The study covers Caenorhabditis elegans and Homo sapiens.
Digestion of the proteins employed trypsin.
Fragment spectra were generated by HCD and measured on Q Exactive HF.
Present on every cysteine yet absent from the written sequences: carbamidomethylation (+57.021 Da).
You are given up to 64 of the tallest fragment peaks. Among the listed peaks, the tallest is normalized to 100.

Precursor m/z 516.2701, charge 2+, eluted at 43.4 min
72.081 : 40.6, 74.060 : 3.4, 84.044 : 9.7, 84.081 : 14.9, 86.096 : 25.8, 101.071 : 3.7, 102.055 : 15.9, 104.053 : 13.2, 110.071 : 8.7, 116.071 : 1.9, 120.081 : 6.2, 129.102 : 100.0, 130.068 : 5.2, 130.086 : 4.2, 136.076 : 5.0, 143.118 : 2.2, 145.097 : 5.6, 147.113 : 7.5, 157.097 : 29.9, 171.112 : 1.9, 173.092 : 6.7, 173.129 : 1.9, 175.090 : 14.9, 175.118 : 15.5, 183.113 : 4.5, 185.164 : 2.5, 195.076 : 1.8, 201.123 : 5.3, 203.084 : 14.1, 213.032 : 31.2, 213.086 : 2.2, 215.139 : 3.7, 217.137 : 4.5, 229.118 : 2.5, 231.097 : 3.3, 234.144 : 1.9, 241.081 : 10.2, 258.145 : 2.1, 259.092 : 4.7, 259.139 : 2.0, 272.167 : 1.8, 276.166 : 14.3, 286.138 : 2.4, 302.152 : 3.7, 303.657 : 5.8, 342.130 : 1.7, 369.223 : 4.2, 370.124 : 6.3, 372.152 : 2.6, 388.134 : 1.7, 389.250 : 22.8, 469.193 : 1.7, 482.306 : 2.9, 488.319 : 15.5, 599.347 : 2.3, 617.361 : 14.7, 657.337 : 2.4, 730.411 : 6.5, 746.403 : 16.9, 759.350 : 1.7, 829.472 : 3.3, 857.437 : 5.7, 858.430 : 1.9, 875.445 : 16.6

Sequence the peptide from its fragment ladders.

Neutral precursor mass: 1030.526 Da, from m/z 516.2701 at charge 2+.

y ions, from the C-terminus, starting at water plus a proton (19.018):
y1 175.118: +156.100 = R
y2 276.166: +101.048 = T
y3 389.250: +113.084 = L/I
y4 488.319: +99.069 = V
y5 617.361: +129.042 = E
y6 746.403: +129.042 = E
y7 875.445: +129.042 = E
Step from the final y ion to the whole peptide (MH+): 156.09 = maybe R, or G + V; order not shown

b series read N-terminus first; origin at a proton (1.007):
b? 157.097: +156.090 = maybe R, or G + V; order not shown
b? 286.138: +129.041 = E

Sequence with mass gaps: <gap 156.090>EEEVLTR. L is written for L/I.

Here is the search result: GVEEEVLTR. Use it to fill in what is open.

GV weighs 156.090, for the gap of 156.090.
Whole peptide: calculated 1030.529 Da, measured 1030.526.

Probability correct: 99%
Interpreted peaks: 72.081 imm(V); 74.060 imm(T); 84.044 imm(E-H2O); 86.096 imm(L/I); 102.055 imm(E); 129.102 a2; 157.097 b2; 175.118 y1; 201.123 internal VE-CO; 215.139 internal LT; 229.118 internal VE; 231.097 internal EE-CO; 241.081 internal EE-H2O; 258.145 a3; 259.092 internal EE; 259.139 y2-NH3; 276.166 y2; 286.138 b3; 370.124 internal EEE-H2O; 388.134 internal EEE; 389.250 y3; 488.319 y4; 599.347 y5-H2O; 617.361 y5; 746.403 y6; 875.445 y7